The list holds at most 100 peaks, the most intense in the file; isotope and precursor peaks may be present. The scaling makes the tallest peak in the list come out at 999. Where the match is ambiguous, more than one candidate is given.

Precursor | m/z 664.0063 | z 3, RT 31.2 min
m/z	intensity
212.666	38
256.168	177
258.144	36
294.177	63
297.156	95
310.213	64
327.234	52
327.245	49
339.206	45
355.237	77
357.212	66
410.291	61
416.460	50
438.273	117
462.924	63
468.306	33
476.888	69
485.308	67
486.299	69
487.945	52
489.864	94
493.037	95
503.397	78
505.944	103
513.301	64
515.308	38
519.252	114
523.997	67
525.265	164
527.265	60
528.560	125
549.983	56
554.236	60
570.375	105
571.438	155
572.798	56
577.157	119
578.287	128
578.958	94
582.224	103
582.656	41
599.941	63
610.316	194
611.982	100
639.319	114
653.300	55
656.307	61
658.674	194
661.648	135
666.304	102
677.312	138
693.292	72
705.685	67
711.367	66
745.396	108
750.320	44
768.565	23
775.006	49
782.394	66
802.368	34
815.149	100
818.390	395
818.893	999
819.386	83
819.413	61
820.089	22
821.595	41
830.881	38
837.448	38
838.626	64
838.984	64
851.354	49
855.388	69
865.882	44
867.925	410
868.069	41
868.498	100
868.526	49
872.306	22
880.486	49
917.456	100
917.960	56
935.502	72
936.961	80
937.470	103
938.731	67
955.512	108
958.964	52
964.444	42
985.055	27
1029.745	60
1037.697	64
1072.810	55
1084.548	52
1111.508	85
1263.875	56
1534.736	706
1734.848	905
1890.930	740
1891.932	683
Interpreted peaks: 818.390 (y14^2), 1734.848 (y15), 867.925 (y15^2), 578.958 (y15^3), 917.456 (y16^2), 256.168 (b3), 355.237 (b4), 666.304 (y11-17^2), 917.960 (y16^2 M+1)
Proposed sequence: GVVVISSEM(ox)PELIGIC(cam)DR, 0.60; alternatively none of these, 0.40

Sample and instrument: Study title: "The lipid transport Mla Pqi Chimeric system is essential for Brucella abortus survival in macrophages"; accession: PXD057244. The origin of the sample is Brucella abortus. The study characterises Mpc, a lipid transport complex with homology to the Mla and Pqi systems, in Brucella abortus, looking at its roles in envelope stress tolerance, macrophage survival and outer membrane vesicle lipid composition. This proteomics dataset is a Strep-tag pull-down of MpcA from a strain carrying chromosomal MpcA-StrepTag, used to identify its interaction partners. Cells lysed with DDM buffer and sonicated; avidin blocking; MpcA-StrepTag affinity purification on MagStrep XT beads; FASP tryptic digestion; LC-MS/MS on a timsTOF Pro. Digestion enzyme: trypsin. Spectra from timsTOF Pro.